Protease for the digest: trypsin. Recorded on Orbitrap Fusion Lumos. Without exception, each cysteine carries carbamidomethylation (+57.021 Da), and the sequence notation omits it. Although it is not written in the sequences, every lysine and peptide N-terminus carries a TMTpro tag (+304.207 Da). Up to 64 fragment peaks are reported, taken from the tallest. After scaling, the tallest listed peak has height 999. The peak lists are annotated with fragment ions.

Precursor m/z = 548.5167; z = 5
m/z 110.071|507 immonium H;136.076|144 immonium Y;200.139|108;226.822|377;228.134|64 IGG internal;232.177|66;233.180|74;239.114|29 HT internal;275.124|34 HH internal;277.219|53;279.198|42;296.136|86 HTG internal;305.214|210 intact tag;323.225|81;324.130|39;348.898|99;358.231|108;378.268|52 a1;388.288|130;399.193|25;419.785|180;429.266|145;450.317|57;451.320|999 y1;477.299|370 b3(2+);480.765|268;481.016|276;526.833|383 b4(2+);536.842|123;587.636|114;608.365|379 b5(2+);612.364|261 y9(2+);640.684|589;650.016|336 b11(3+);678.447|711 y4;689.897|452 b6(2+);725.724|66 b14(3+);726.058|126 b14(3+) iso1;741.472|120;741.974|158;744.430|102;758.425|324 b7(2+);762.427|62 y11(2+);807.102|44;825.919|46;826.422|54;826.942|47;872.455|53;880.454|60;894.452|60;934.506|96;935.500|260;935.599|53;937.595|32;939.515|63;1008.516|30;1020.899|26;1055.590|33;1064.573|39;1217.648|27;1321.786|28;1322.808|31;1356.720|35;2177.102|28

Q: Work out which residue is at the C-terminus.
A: Lysine, i.e. K.

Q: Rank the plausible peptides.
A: TDKVYYHHTGHIGGIK
Confidence in the match: 0.98
Alternatives: -

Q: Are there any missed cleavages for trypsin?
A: Total missed: 1 (after K3).

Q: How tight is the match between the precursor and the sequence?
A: The theoretical m/z is 548.5170, which gives an error of -0.5 ppm.